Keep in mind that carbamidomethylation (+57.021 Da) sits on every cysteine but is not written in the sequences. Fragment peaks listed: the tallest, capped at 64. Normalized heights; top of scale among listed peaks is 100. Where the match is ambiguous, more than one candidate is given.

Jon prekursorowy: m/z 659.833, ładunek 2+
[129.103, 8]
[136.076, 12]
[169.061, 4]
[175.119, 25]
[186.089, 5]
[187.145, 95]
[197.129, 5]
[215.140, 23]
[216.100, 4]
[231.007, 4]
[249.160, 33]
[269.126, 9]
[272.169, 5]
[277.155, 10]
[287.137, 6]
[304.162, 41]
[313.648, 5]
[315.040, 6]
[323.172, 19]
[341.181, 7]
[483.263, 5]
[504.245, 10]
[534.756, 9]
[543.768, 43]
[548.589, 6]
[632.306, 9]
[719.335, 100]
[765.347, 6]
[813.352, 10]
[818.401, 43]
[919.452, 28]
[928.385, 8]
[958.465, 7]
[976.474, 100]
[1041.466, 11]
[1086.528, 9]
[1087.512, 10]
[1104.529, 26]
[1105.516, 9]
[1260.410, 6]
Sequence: TLQGTVSQAQ[Deamidated]ER
Match confidence: 0.95
Theoretical neutral mass: 1317.6525 Da
Protein match: Rab GTPase-binding effector protein 2 (RABEP2, Q9H5N1)
Organism: Homo sapiens
Observed mass: 1317.651 Da
Annotation:
y1	175.119
int(QG)	186.089
a2	187.145
b2-H2O	197.129
b2	215.140
int(SQ)	216.100
y2-NH3	287.137
y2	304.162
b5-H2O	483.263
y4	504.245
y10-H2O++	543.768
y5	632.306
y6	719.335
y7	818.401
y8	919.452
y9-H2O	958.465
y9	976.474
y10-H2O	1086.528
y10-NH3	1087.512
y10	1104.529

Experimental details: Organism(s): Homo sapiens. Digested with trypsin. Method used for fragmentation: HCD.